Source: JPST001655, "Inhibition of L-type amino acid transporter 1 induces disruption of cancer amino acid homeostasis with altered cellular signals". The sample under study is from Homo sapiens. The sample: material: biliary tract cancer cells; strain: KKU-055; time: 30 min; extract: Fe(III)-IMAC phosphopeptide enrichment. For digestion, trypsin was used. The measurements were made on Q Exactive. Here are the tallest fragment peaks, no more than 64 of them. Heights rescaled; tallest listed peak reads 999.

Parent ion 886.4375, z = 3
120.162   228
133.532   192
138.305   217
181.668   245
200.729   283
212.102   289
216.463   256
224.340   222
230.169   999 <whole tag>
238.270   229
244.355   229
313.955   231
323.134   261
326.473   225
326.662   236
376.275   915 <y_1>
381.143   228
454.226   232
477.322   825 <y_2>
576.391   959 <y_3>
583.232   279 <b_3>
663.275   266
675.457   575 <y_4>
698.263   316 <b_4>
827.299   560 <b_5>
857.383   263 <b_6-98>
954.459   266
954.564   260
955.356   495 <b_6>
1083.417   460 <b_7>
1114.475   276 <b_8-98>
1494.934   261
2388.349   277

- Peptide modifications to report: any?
  Yes. Present: a TMT 6/10/11-plex tag on the N-terminus, phosphorylation on S1 and a TMT 6/10/11-plex tag on K19.

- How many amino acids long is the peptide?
  Its length is 19 residues.

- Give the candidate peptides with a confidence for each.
  * [TMT6plex]-S[Phospho]GEDEQQEQTIAEDLVVTK[TMT6plex]	high, 99%

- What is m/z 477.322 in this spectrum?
  m/z 477.322 is identified as y_2, representing the last 2 residues (TK), charge 1+.

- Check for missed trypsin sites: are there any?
  No missed cleavages.